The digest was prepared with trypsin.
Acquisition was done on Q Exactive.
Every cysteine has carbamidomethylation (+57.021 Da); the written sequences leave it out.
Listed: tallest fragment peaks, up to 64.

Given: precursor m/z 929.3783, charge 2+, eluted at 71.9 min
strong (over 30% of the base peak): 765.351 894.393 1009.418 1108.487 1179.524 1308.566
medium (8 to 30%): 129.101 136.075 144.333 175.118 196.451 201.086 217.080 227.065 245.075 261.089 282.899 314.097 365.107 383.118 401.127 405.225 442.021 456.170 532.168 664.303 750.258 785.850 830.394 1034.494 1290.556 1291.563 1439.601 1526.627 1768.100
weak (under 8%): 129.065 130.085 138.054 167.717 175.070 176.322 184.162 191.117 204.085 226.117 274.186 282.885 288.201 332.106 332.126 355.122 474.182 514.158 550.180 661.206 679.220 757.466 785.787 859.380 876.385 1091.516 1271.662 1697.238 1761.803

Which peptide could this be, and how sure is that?
EDSSMEAVDETGSDMVR, 99%

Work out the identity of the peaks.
{"175.118": "y1", "274.186": "y2", "405.225": "y3", "664.303": "y6", "765.351": "y7", "894.393": "y8", "1009.418": "y9", "1108.487": "y10", "1179.524": "y11", "1308.566": "y12", "1439.601": "y13", "1526.627": "y14", "245.075": "b2", "332.106": "b3", "550.180": "b5", "679.220": "b6", "750.258": "b7", "876.385": "y8-H2O", "1290.556": "y12-H2O", "227.065": "b2-H2O", "314.097": "b3-H2O", "401.127": "b4-H2O", "532.168": "b5-H2O", "661.206": "b6-H2O", "217.080": "a2", "175.070": "int SS", "201.086": "int EA", "261.089": "int ME", "332.126": "int MEA", "1291.563": "y12-H2O 13C"}

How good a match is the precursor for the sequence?
Theory gives m/z 929.3775; the error is then +0.9 ppm.

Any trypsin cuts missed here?
Zero.

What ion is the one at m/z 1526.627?
m/z 1526.627 is due to y14, that is, the last 14 residues (SMEAVDETGSDMVR), charge 1+.